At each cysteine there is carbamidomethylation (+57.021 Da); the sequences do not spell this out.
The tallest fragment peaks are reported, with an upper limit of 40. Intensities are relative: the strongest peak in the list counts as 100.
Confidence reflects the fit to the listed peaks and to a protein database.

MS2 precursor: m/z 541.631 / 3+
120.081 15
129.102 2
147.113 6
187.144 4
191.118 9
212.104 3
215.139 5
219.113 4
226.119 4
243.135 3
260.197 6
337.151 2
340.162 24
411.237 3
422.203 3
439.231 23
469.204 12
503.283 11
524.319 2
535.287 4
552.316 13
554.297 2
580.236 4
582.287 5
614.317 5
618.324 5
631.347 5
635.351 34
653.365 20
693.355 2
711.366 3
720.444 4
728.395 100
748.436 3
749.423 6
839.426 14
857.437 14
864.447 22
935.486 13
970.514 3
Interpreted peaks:
147.113 → y1+
260.197 → y2+
503.283 → y4+
631.347 → y5+
728.395 → y6+
857.437 → y7+
970.514 → y8+
212.104 → b2+
340.162 → b3+
439.231 → b4+
552.316 → b5+
653.365 → b6+
129.102 → y1-H2O+
614.317 → y5-NH3+
711.366 → y6-NH3+
839.426 → y7-H2O+
422.203 → b4-NH3+
535.287 → b5-NH3+
635.351 → b6-H2O+
748.436 → b7-H2O+
749.423 → b7-NH3+
411.237 → a4+
524.319 → a5+
187.144 → int(LT-CO)
215.139 → int(LT)
226.119 → int(PQ)
243.135 → int(IE)
469.204 → int(EPQN)
582.287 → int(PQNEL)
Proposed peptide: PNQVLTIEPQNELK
Conf.: 99%
Modified residues: none
Molecular formula: C71H119N19O24
Bonds covered: 11 of 13
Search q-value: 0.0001

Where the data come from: The study's record names Spodoptera frugiperda and Trichoplusia ni. The sample: strain: High Five; material: cells; extract: tryptic peptides, high pH reversed-phase prefractionated; method: MaxQuant Andromeda peak list, HCD FTMS. The digest was prepared with trypsin. The software merged each recognised isotope cluster into one peak at charge 1.